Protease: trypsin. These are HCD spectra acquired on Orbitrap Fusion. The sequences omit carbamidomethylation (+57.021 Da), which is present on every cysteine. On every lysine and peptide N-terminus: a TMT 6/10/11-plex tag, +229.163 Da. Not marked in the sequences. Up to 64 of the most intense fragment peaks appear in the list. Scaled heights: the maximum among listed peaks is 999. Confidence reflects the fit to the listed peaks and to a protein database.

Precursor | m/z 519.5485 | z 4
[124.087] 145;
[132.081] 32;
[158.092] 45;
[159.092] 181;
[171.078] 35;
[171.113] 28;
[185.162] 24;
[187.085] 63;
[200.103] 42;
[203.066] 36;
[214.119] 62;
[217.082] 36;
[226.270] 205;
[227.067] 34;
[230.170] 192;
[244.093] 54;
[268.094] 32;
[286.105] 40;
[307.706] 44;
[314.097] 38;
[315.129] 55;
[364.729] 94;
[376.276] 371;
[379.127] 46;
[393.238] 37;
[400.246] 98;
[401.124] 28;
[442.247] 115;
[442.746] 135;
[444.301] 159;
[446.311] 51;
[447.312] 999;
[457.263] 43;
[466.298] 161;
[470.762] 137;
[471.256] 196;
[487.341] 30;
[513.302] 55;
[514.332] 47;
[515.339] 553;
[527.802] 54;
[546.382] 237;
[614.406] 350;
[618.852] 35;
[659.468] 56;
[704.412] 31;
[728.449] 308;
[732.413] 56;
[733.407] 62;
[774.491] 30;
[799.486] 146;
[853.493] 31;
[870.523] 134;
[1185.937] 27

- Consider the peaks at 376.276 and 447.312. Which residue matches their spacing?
  Between the peaks lies a gap of 71.036, matching alanine (A), for which the residue mass is 71.037.

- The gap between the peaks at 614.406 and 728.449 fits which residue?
  The two peaks differ by 114.043; this matches asparagine (N), residue mass 114.043.

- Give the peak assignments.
  447.312 y2; 515.339 b3; 376.276 y1; 614.406 b4; 728.449 b5; 546.382 y3; 230.170 intact tag; 444.301 b2; 799.486 b6; 870.523 b7; 214.119 VN internal; 659.468 y4; 315.129 AQD internal; 244.093 QD internal; 200.103 AQ internal; 203.066 DS internal; 217.082 TD internal; 853.493 b7-NH3; 487.341 a3; 774.491 y5; 171.113 AV internal

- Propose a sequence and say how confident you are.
  - TLAVNAAQDSTDLVAK (99%)

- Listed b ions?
  b2, b3, b4, b5, b6 and b7.

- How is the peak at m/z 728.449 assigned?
  That peak, m/z 728.449, is b5: the first 5 residues (TLAVN), charge 1+.

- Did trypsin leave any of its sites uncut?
  Zero.

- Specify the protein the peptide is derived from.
  T-complex protein 1 subunit alpha (TCP1, P17987), residues 451 to 466.